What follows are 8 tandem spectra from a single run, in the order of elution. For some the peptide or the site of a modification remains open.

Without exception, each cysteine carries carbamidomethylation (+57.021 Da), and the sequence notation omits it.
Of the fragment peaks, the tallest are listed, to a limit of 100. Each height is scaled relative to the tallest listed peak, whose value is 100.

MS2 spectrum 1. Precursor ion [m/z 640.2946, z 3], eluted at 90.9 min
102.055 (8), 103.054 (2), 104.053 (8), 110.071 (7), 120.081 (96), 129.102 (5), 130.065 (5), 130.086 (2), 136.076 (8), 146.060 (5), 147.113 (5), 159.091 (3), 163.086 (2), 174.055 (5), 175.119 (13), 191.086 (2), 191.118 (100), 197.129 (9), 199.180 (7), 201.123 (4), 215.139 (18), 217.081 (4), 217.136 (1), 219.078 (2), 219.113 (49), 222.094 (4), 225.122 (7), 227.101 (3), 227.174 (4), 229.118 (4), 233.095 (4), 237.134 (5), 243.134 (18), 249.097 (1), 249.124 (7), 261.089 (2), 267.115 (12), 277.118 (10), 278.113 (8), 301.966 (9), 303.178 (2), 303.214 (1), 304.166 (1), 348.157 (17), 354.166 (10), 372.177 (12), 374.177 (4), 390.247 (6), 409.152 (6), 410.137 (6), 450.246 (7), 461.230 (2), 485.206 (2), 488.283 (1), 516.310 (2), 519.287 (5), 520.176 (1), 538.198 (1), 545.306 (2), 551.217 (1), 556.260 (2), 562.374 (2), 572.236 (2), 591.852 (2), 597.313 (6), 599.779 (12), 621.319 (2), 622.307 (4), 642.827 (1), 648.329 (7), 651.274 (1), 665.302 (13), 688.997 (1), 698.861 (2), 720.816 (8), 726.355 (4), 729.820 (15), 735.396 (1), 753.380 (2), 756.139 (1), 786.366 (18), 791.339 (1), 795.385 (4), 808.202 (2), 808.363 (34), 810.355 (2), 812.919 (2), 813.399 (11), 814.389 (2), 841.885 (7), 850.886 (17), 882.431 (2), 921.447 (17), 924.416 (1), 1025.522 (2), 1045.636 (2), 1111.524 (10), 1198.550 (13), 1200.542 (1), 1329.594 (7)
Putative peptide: AFELEMSW[+3.9949]ICEESKR
Reliability: good, 90%
Alternative assignments: none in contention
Chemical formula: C82H127N21O28S2
Precursor error: +1.0 ppm
Protein match: Proteasome subunit alpha type-3 (PAG1, O23715)
Residues: 208-222
Taxon: Arabidopsis thaliana
Ion assignments: a_2 = 191.118 | immonium F = 120.081 | b_2 = 219.113 | b_7 = 808.363 | int. EL = 243.134 | y_12++ = 786.366 | int. EL-CO = 215.139 | y_7 = 921.447 | b_3 = 348.157 | y_13++ = 850.886 | y_11++ = 729.820 | y_1 = 175.119 | y_10++ = 665.302 | y_9 = 1198.550 | y_9++ = 599.779 | int. ELE = 372.177 | b_9 = 1111.524 | int. ELE-H2O = 354.166 | int. FE = 277.118 | immonium M = 104.053 | int. SW[+3.9949] = 278.113 | immonium E = 102.055 | y_11-H2O++ = 720.816 | y_5 = 648.329 | int. EL-H2O = 225.122 | int. FE-CO = 249.124 | y_13-H2O++ = 841.885 | y_10 = 1329.594 | y_3 = 390.247 | int. MSW[+3.9949] = 409.152 | y_4 = 519.287 | int. EM-CO = 233.095 | int. ES = 217.081 | int. LEM = 374.177 | immonium W = 159.091 | int. EM = 261.089 | int. MS = 219.078 | y_8++ = 556.260 | b_4 = 461.230 | int. MS-CO = 191.086 | int. EMSW[+3.9949] = 538.198 | y_2 = 303.214 | y_14++ = 924.416 | int. W[+3.9949]I = 304.166 | y_6-NH3 = 791.339

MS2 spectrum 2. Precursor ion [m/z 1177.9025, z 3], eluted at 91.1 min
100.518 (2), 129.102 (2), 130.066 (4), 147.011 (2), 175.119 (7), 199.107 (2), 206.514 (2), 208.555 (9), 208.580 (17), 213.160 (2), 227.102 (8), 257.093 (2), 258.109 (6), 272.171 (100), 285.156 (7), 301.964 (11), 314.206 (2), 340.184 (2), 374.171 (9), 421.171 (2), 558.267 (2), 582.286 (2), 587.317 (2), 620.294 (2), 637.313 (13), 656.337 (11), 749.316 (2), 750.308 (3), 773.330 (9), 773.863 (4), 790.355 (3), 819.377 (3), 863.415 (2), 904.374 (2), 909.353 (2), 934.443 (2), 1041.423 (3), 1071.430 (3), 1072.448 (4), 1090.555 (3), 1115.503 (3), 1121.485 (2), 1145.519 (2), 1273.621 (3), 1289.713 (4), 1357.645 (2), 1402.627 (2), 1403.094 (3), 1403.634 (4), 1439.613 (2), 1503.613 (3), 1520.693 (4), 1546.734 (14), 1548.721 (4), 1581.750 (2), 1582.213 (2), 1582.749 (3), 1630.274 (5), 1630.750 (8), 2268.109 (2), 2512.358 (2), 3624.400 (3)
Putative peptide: LVTLVEAGQHLQPIEYCPAEAVAHMPCEDPR with an M+1 precursor
Reliability: good, 90%
Alternative assignments: none in contention
Chemical formula: C153H240N42O48S3
Ion assignments: y_2 = 272.171 | y_6 = 773.330 | y_1 = 175.119 | int. EAG = 258.109 | b_29++ = 1630.274 | b_12 = 1289.713 | y_8 = 1041.423 | y_14++ = 790.355 | y_19++ = 1121.485 | int. PIE = 340.184 | b_2 = 213.160 | y_7 = 904.374 | b_3 = 314.206

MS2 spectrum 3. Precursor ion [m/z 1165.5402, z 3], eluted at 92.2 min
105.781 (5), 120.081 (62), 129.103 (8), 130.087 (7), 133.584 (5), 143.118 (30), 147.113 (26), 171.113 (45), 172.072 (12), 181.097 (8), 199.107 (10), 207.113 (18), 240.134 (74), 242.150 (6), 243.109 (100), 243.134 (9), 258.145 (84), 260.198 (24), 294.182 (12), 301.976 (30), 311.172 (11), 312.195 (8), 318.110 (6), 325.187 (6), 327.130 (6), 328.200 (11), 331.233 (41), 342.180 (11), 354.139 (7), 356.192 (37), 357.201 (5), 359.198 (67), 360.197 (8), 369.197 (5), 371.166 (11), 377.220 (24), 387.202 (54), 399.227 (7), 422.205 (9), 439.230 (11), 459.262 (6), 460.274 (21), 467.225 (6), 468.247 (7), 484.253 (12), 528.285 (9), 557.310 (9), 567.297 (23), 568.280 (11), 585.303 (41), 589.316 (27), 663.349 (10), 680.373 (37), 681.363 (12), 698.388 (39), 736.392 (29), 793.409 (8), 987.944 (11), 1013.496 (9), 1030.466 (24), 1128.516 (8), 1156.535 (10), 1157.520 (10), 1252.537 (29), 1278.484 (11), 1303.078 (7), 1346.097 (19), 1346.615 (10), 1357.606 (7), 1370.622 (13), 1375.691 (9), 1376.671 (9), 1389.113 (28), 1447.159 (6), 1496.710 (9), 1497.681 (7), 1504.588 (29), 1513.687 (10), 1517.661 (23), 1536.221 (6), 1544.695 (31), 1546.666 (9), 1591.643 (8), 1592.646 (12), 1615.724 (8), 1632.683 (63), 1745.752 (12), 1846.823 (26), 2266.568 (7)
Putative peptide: GLSFPTISSVGSNAAVIHYSPEPEACAEM[+15.9949]DPDK with an M+2 precursor
Reliability: good, 90%
Alternative assignments: none in contention
Chemical formula: C150H230N38O54S2
Protein match: Aminopeptidase P1 (APP1, F4JQH3)
Residues: 403-435
Taxon: Arabidopsis thaliana
Ion assignments: b_3 = 258.145 | b_3-H2O = 240.134 | y_3 = 359.198 | immonium F = 120.081 | b_4-H2O = 387.202 | b_2 = 171.113 | b_6-H2O = 585.303 | b_7-H2O = 698.388 | int. NAAV = 356.192 | y_29++ = 1544.695 | a_2 = 143.118 | y_13 = 1504.588 | y_23++ = 1252.537 | y_26++ = 1389.113 | y_1 = 147.113 | y_14 iso1 = 1592.646 | b_5-H2O = 484.253 | y_11 = 1278.484 | y_1-H2O = 129.103 | y_14 = 1591.643 | y_1-NH3 = 130.087 | int. PTIS = 399.227 | int. FPTI = 459.262 | int. AAV = 242.150

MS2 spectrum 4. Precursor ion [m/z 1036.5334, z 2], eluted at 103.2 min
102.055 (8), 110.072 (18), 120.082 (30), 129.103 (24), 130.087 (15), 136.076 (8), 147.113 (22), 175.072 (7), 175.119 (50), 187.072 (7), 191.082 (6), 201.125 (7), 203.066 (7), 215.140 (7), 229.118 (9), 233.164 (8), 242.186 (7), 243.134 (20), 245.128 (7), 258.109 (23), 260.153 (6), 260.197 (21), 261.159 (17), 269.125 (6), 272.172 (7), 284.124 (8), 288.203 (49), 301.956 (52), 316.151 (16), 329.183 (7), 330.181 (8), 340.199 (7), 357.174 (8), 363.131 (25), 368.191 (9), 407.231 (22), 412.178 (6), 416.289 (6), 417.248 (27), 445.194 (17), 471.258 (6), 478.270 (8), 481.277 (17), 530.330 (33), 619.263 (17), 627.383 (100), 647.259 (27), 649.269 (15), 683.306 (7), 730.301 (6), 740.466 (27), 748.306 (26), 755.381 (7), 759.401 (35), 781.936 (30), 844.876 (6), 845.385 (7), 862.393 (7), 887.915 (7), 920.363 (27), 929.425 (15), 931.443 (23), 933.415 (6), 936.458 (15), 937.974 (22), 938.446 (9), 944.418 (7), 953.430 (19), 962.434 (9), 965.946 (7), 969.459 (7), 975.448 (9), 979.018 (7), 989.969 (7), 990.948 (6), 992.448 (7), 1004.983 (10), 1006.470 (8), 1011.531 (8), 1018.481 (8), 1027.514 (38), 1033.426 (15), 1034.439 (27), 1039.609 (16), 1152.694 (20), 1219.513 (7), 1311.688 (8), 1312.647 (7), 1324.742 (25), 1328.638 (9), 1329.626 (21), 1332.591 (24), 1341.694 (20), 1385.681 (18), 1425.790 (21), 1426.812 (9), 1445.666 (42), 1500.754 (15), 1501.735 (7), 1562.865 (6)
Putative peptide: DGW[+3.9949]FHTGDIGEILPNGVLK
Reliability: good, 85%
Alternative assignments: other (speculative, 15%)
Chemical formula: C94H142N24O29
Precursor error: +7.1 ppm
Ion assignments: y_6 = 627.383 | b_13 = 1445.666 | prec-H2O++ = 1027.514 | y_5 = 530.330 | immonium F = 120.082 | y_15++ = 781.936 | b_8 = 920.363 | b_5 = 647.259 | y_7 = 740.466 | b_6 = 748.306 | b_3 = 363.131 | y_13 = 1324.742 | b_12 = 1332.591 | y_1-H2O = 129.103 | y_1 = 147.113 | y_14 = 1425.790 | y_2 = 260.197 | y_11 = 1152.694 | immonium H = 110.072 | a_5 = 619.263 | int. PNGVL = 481.277 | y_10 = 1039.609 | b_9 = 1033.426 | y_1-NH3 = 130.087 | int. PNGV = 368.191 | immonium E = 102.055 | y_18++ = 979.018 | b_11 = 1219.513 | y_2-H2O = 242.186 | b_6-H2O = 730.301 | int. PNG = 269.125 | y_15 = 1562.865 | y_4 = 416.289

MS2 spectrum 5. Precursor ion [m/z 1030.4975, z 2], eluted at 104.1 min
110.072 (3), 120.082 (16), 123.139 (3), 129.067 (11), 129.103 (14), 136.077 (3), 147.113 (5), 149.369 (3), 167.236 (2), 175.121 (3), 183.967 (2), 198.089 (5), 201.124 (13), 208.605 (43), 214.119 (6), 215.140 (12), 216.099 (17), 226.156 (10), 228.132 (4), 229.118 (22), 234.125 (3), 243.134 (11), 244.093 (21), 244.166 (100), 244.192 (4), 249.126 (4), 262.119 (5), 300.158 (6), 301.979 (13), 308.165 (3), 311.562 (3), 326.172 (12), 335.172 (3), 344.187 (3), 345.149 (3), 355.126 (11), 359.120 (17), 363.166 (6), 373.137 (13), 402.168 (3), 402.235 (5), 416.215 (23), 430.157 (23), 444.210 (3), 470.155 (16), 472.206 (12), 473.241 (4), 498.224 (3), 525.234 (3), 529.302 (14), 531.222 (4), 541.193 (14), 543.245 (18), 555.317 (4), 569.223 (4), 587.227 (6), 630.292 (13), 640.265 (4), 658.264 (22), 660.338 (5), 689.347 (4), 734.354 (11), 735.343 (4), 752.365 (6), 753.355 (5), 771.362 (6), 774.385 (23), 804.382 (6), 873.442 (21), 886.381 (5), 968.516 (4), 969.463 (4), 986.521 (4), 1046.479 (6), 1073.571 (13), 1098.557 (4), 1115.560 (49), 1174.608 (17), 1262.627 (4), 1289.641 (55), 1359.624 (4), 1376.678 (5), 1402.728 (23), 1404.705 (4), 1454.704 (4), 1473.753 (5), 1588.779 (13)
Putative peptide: VEN[+0.9840]QDAIDTSIVNMLGDPK
Reliability: fair, 70%
Alternative assignments: VENQ[+0.9840]DAIDTSIVNMLGDPK (speculative, 25%)
Same sequence; the site is what is uncertain.
Ion assignments, taking the likeliest candidate: y_2 = 244.166 | y_12 = 1289.641 | y_13 = 1402.728 | int. N[+0.9840]QDA = 430.157 | y_4 = 416.215 | y_7 = 774.385 | b_6 = 658.264 | b_2 = 229.118 | y_8 = 873.442 | int. N[+0.9840]Q = 244.093 | int. N[+0.9840]Q-CO = 216.099 | int. N[+0.9840]QD = 359.120 | y_11 = 1174.608 | y_1-H2O = 129.103 | y_5 = 529.302 | y_15 = 1588.779 | int. EN[+0.9840]Q = 373.137 | y_10 = 1073.571 | a_2 = 201.124 | b_4 = 472.206 | int. EN[+0.9840]Q-H2O = 355.126 | y_2-H2O = 226.156 | b_5 = 587.227 | int. DAI = 300.158 | int. VN = 214.119 | b_7 = 771.362 | y_1 = 147.113 | b_8 = 886.381 | y_14 = 1473.753 | b_7-H2O = 753.355 | y_6 = 660.338 | y_9-H2O = 968.516 | b_6-H2O = 640.265 | y_9 = 986.521 | b_5-H2O = 569.223 | a_4 = 444.210

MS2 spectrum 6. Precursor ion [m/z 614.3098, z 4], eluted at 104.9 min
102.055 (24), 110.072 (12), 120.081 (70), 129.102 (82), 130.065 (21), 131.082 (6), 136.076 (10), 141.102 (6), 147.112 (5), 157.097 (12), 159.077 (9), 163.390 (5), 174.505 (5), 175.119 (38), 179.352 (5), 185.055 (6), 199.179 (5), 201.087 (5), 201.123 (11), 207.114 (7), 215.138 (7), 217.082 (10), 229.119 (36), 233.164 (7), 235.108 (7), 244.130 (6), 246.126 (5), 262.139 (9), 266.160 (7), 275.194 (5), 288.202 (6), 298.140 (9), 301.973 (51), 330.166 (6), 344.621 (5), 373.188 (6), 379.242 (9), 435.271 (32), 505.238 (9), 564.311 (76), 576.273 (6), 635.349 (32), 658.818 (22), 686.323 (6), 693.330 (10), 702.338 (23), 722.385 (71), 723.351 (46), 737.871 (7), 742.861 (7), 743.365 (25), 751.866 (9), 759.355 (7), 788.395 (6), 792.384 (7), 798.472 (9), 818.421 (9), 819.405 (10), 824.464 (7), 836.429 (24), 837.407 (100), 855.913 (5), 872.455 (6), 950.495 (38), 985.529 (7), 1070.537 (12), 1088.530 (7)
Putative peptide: KHIGYCISELDSVLDSAEFLR with an M+2 precursor
Reliability: tentative, 50%
Alternative assignments: KHIGYCLSELDSVLDSAEFLR with an M+2 precursor (tentative, 50%)
The I/L forms fit the peaks equally well.
Ion assignments, taking the likeliest candidate: y_7 = 837.407 | y_4 = 564.311 | y_6 = 722.385 | immonium F = 120.081 | y_1 = 175.119 | y_8 = 950.495 | int. LD = 229.119 | y_5 = 635.349 | y_3 = 435.271 | b_13-NH3++ = 743.365 | immonium E = 102.055 | b_12++ = 702.338 | b_11++ = 658.818 | immonium H = 110.072 | int. IS = 201.123 | b_12-H2O++ = 693.330 | y_7-H2O = 819.405 | int. SE = 217.082 | immonium Y = 136.076 | b_3 = 379.242 | b_13++ = 751.866 | int. SA = 159.077 | b_2 = 266.160 | b_9 = 1088.530 | b_6 = 759.355 | b_13-H2O++ = 742.861 | int. SA-CO = 131.082 | int. ISE = 330.166 | b_7 = 872.455 | y_2 = 288.202 | int. AE = 201.087

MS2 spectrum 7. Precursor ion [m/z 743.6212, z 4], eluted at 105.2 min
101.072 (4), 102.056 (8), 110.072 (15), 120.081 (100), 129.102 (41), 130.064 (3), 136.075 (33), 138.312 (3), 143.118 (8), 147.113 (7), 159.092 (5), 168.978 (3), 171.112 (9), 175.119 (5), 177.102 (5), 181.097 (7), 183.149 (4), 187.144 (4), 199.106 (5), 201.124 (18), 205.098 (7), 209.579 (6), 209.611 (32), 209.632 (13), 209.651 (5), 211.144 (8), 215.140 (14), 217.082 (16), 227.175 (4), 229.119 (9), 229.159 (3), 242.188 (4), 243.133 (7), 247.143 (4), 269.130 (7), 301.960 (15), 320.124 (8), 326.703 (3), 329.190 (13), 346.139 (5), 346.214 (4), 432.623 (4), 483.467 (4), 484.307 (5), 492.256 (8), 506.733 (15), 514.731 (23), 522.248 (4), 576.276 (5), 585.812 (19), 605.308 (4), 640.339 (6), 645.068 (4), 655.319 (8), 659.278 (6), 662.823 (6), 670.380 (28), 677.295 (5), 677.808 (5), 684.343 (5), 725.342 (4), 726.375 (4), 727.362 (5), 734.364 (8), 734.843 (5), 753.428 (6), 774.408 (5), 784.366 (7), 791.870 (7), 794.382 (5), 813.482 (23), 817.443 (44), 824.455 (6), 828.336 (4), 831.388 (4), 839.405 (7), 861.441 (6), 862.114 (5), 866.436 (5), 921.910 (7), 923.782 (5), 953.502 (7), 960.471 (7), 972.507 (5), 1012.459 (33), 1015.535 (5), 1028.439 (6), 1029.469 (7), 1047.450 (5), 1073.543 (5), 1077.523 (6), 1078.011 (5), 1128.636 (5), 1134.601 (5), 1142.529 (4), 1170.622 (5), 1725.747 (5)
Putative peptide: KIEIDAFPTLM[+15.9949]LYNHGVPMEYYGPR with an M+1 precursor
Reliability: good, 95%
Alternative assignments: none in contention
Chemical formula: C137H204N32O38S2
Ion assignments: immonium F = 120.081 | b_7 = 817.443 | immonium Y = 136.075 | y_8 = 1012.459 | b_6 = 670.380 | y_8++ = 506.733 | immonium H = 110.072 | y_3 = 329.190 | immonium E = 102.056 | y_4 = 492.256 | y_5 = 655.319 | y_6 = 784.366 | y_13++ = 791.870 | y_15++ = 921.910 | y_14-H2O++ = 839.405 | y_18++ = 1077.523 | b_10 = 1128.636 | y_1 = 175.119 | b_9 = 1015.535 | b_4 = 484.307 | y_19-NH3++ = 1142.529 | b_2 = 242.188

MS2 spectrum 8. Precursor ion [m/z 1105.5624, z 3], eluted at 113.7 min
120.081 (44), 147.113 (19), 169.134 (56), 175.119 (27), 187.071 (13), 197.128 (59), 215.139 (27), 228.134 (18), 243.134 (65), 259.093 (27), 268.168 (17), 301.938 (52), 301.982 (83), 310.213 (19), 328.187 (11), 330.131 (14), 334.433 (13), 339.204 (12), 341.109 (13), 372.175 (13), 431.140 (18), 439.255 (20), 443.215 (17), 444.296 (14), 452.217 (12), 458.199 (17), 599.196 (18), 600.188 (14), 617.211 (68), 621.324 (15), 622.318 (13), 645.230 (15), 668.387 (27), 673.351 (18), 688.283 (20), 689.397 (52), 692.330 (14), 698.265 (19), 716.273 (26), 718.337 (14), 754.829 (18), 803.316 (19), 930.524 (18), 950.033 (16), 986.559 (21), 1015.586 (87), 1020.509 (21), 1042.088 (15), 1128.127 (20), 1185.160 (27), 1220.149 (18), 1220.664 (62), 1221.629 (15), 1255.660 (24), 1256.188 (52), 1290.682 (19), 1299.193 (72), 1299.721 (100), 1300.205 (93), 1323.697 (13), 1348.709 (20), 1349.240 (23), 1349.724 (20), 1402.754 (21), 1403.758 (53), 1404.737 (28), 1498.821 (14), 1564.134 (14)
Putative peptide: ADGDEEVSAANGN[+0.9840]IAGVMLLQELPHLSHLGVR with an M+1 precursor
Reliability: fair, 75%
Alternative assignments: ADGDEEVSAAN[+0.9840]GNIAGVMLLQELPHLSHLGVR with an M+1 precursor (speculative, 10%); other (speculative, 15%)
Ion assignments, taking the likeliest candidate: y_25++ = 1299.721 | y_9 = 1015.586 | b_6 = 617.211 | y_23++ = 1220.664 | y_24++ = 1256.188 | y_27-H2O++ = 1404.737 | y_1 = 175.119 | y_22++ = 1185.160 | y_6 = 668.387 | b_7 = 716.273 | y_26++ = 1349.240 | y_21++ = 1128.127 | a_7 = 688.283 | b_7-H2O = 698.265 | y_25-H2O++ = 1290.682 | b_8 = 803.316 | int. AGV = 228.134 | int. GDEE = 431.140 | b_6-H2O = 599.196 | y_17++ = 950.033 | y_19++ = 1042.088 | y_4 = 444.296 | y_13 = 1498.821 | b_4-H2O = 341.109 | b_2 = 187.071

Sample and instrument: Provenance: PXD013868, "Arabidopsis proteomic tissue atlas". This sample is of Arabidopsis thaliana origin. Tissues homogenized, trypsin digested; full proteome fractionated by hydrophilic strong anion exchange (24 fractions), phosphopeptides IMAC-enriched and basic RP fractionated; native SEC (Superose 6, 80 fractions); DDA on Q Exactive HF. The sample: strain: Columbia-0; genotype: wild type. Enzyme: trypsin. Acquired on Q Exactive HF with HCD.